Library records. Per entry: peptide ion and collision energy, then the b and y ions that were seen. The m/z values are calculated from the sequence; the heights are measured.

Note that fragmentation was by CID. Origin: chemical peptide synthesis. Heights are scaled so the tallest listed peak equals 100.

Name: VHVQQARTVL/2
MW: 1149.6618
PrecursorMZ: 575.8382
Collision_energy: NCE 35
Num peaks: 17
237.135 27 b2
336.203 20 b3
344.211 1 y6 2+
410.233 4 b7 2+
460.757 37 b8 2+
464.262 4 b4
488.319 13 y4
510.291 100 b9 2+
526.304 18 y9 2+
559.356 10 y5
592.320 4 b5
663.357 4 b6
687.415 9 y6
815.473 32 y7
819.458 4 b7
914.542 53 y8
920.506 2 b8

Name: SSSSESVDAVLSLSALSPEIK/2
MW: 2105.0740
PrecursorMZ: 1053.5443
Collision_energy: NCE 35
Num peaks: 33
389.239 1 y3
486.292 100 y4
565.210 2 b6
573.324 88 y5
664.278 3 b7
686.408 18 y6
757.445 49 y7
779.305 6 b8
814.959 4 y16 2+
844.477 78 y8
850.342 6 b9
879.480 1 y17 2+
922.996 3 y18 2+
949.411 19 b10
957.562 28 y9
966.512 2 y19 2+
1010.028 5 y20 2+
1044.594 73 y10
1062.495 3 b11
1149.527 8 b12
1157.678 63 y11
1256.746 17 y12
1262.611 9 b13
1327.783 8 y13
1349.643 11 b14
1420.680 6 b15
1442.810 22 y14
1533.764 28 b16
1541.879 4 y15
1620.796 37 b17
1628.911 7 y16
1846.892 1 b19
1959.976 4 b20

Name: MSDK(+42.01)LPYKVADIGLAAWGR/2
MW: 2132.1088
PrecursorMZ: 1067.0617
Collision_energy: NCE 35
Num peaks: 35
418.220 3 y3
489.257 4 y4
504.212 5 b4
560.294 6 y5
617.296 11 b5
628.859 1 y12 2+
673.378 2 y6
714.349 1 b6
730.399 19 y7
730.876 8 b13 2+
758.917 14 y14 2+
787.418 6 b14 2+
815.459 6 y15 2+
843.484 69 y8
877.412 2 b7
900.512 44 y16 2+
951.495 1 b17 2+
958.510 27 y9
980.006 1 b18 2+
1001.541 4 y18 2+
1005.507 3 b8
1029.548 32 y10
1104.576 10 b9
1128.616 29 y11
1175.613 4 b10
1256.711 13 y12
1290.640 36 b11
1403.724 5 b12
1419.774 5 y13
1516.827 100 y14
1573.829 2 b14
1629.911 5 y15
1644.867 1 b15
1715.904 1 b16
1901.983 1 b17

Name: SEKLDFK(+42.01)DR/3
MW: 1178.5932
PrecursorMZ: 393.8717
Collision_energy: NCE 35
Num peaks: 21
175.119 5 y1
217.082 17 b2
230.629 8 y3 2+
287.148 8 b5 2+
290.146 40 y2
304.164 34 y4 2+
345.177 1 b3
360.682 8 b6 2+
361.677 3 y5 2+
418.219 3 y6 2+
445.735 11 b7 2+
458.261 3 b4
460.251 30 y3
482.267 100 y7 2+
503.248 2 b8 2+
546.788 15 y8 2+
573.288 19 b5
607.320 8 y4
720.356 4 b6
722.347 1 y5
835.431 1 y6

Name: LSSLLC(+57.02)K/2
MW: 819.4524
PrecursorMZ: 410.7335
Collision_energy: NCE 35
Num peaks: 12
147.113 2 y1
201.123 32 b2
288.155 1 b3
307.143 6 y2
310.675 4 y5 2+
401.239 6 b4
420.228 23 y3
514.324 2 b5
533.312 9 y4
620.344 100 y5
674.354 3 b6
707.376 28 y6

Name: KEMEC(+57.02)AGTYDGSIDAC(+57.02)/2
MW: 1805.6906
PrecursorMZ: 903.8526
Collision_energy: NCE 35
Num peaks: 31
365.113 21 y3
389.185 8 b3
454.186 1 b8 2+
478.197 10 y4
518.228 16 b4
565.229 5 y5
593.231 2 b10 2+
621.742 3 b11 2+
622.250 20 y6
665.258 5 b12 2+
678.259 21 b5
721.800 4 b13 2+
737.277 38 y7
749.296 61 b6
779.313 30 b14 2+
806.317 100 b7
814.832 27 b15 2+
907.365 4 b8
1001.388 16 y9
1058.410 39 y10
1070.428 71 b9
1129.447 24 y11
1185.455 53 b10
1242.477 13 b11
1289.477 19 y12
1329.509 32 b12
1418.520 7 y13
1442.593 73 b13
1549.560 4 y14
1557.620 33 b14
1628.657 32 b15

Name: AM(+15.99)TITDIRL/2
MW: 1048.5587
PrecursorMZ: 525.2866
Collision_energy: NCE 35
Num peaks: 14
219.080 10 b2
288.203 7 y2
320.127 6 b3
401.287 22 y3
416.250 3 y7 2+
433.212 6 b4
459.739 19 b8 2+
489.768 3 y8 2+
516.314 100 y4
617.362 31 y5
649.286 7 b6
730.446 13 y6
762.370 3 b7
831.493 34 y7

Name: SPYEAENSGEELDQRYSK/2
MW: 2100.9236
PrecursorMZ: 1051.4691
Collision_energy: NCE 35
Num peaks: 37
348.155 3 b3
397.208 3 y3
477.198 8 b4
548.235 8 b5
553.309 26 y4
656.312 1 y11 2+
677.278 13 b6
681.368 100 y5
713.334 4 y12 2+
777.855 5 y13 2+
791.321 8 b7
796.395 22 y6
813.374 13 y14 2+
853.369 3 b15 2+
878.353 31 b8
909.479 18 y7
935.374 9 b9
959.427 34 y16 2+
978.416 10 b17 2+
1007.953 11 y17 2+
1038.521 21 y8
1064.417 3 b10
1167.564 5 y9
1193.459 8 b11
1224.585 24 y10
1306.543 6 b12
1311.618 23 y11
1421.570 45 b13
1425.661 29 y12
1549.629 2 b14
1554.703 9 y13
1625.740 14 y14
1705.730 4 b15
1754.783 7 y15
1868.793 2 b16
1917.846 2 y16
1955.825 1 b17

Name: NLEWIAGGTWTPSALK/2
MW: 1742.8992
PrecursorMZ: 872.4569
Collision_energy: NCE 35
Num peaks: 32
260.197 2 y2
331.234 2 y3
357.177 11 b3
418.266 3 y4
452.250 1 y8 2+
480.761 1 y9 2+
509.272 1 y10 2+
515.319 85 y5
543.256 26 b4
601.332 2 y12 2+
616.366 48 y6
656.340 38 b5
694.372 6 y13 2+
727.377 40 b6
758.893 11 y14 2+
784.399 17 b7
802.446 34 y7
815.435 6 y15 2+
841.420 15 b8
903.493 18 y8
942.468 18 b9
960.515 40 y9
1017.536 100 y10
1088.573 91 y11
1128.547 17 b10
1201.658 35 y12
1229.595 38 b11
1387.737 16 y13
1413.680 2 b13
1484.717 6 b14
1516.779 2 y14
1597.801 9 b15

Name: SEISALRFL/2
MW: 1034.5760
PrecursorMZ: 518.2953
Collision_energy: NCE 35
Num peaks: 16
217.082 49 b2
279.170 38 y2
330.166 30 b3
379.214 7 b7 2+
410.258 44 y7 2+
417.198 13 b4
435.271 42 y3
452.748 38 b8 2+
488.235 18 b5
548.355 65 y4
601.319 15 b6
619.393 35 y5
706.425 100 y6
757.420 57 b7
819.509 62 y7
904.489 20 b8

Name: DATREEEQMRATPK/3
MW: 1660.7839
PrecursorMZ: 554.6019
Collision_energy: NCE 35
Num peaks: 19
187.071 1 b2
244.166 7 y2
288.119 1 b3
416.250 12 y4
444.220 1 b4
480.207 11 b8 2+
545.271 16 y9 2+
545.727 8 b9 2+
573.263 4 b5
609.793 2 y10 2+
623.778 5 b10 2+
659.296 8 b11 2+
687.843 25 y11 2+
702.305 17 b6
703.392 6 y6
709.820 100 b12 2+
738.367 4 y12 2+
758.346 11 b13 2+
831.348 11 b7